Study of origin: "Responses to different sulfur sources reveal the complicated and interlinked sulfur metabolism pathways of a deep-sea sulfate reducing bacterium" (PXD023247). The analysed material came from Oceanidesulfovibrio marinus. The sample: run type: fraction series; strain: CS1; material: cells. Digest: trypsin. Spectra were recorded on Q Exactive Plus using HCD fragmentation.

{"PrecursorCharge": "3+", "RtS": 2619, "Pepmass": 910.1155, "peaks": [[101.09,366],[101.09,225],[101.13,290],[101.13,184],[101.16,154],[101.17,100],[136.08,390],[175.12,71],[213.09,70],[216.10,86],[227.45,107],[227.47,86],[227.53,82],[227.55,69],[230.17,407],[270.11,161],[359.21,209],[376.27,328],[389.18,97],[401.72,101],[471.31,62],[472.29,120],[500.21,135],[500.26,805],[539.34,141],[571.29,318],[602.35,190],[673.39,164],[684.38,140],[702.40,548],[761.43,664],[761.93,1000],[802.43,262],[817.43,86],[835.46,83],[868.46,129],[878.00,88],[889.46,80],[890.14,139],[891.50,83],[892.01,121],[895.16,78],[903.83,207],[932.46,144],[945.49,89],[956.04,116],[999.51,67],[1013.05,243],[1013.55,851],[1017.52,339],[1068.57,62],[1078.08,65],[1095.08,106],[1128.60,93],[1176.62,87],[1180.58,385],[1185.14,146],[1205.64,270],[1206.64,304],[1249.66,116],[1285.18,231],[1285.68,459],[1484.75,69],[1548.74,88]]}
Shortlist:
1. (+229.16)-QLMAESQYPDGFTVTM(+15.99)IAPNNR (confident)
Mods: a TMT 6/10/11-plex tag on the N-terminus and oxidation on M16
From protein: ABC transporter substrate-binding protein (DQK91_19555, A0A6P1ZEQ2)
Order taken from the database: Q1-L2, P9-V14, T15-M16, P19-N21
What each peak is:
- 175.12: y1
- 500.26: y4
- 571.29: y5
- 684.38: y6
- 932.46: y8
- 1548.74: y14
- 471.31: b2
- 602.35: b3
- 673.39: b4
- 802.43: b5
- 889.46: b6
- 1017.52: b7
- 1180.58: b8
- 868.46: y8-CH4SO
- 1068.57: y10-CH4SO
- 1484.75: y14-CH4SO
- 999.51: b7-H2O
- 270.11: int(PDG)
- 389.18: int(QYP)
- 136.08: Y immonium
- 230.17: intact tag